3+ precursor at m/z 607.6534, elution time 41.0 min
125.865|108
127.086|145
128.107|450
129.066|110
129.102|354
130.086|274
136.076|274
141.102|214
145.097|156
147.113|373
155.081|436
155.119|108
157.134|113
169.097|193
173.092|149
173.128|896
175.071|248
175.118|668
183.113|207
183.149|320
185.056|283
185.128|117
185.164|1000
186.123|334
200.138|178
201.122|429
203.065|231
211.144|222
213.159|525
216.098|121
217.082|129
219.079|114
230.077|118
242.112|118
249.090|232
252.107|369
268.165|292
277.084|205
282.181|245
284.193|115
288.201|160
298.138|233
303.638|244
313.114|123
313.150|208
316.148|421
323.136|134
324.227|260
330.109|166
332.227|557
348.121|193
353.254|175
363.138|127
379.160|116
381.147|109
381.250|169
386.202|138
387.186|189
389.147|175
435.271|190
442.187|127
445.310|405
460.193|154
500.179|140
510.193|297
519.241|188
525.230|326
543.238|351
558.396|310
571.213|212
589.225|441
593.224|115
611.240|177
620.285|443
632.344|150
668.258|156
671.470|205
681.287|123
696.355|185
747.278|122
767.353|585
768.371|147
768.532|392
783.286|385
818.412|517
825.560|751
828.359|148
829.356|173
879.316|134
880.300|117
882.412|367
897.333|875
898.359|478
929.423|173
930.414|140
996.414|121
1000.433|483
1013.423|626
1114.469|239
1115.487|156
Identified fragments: {"147.113": "y1", "332.227": "y2", "445.310": "y3", "558.396": "y4", "671.470": "y5", "768.532": "y6", "825.560": "y7", "252.107": "b2", "381.147": "b3", "510.193": "b4", "611.240": "b5", "668.258": "b6", "783.286": "b7", "897.333": "b8", "996.414": "b9", "129.102": "y1-H2O", "130.086": "y1-NH3", "363.138": "b3-H2O", "593.224": "b5-H2O", "879.316": "b8-H2O", "880.300": "b8-NH3", "268.165": "internal GPL", "324.227": "internal PLI", "381.250": "internal GPLI"}
Best hit: HNEETGDNVGPLIIK[Carbamidomethyl]K
Probability: 90%
Elemental formula: C78H129N23O27
Theoretical neutral mass: 1819.9428 Da
Mass error: -2.4 ppm
Intensity explained: 27%
Source protein: CDGSH iron-sulfur domain-containing protein 1 (CISD1, Q9NZ45)
Protein's organism: Homo sapiens
Stretches of unproven order: H1-N2

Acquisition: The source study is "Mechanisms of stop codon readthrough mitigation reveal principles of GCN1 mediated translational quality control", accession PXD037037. Organisms in this study: Caenorhabditis elegans and Homo sapiens. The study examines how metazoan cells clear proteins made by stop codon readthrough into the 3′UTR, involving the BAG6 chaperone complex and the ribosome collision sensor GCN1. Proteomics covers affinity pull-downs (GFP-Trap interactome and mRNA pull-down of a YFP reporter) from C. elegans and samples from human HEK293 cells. Cleaved with trypsin. The fragmentation method was HCD, and the measurements were made on Q Exactive HF.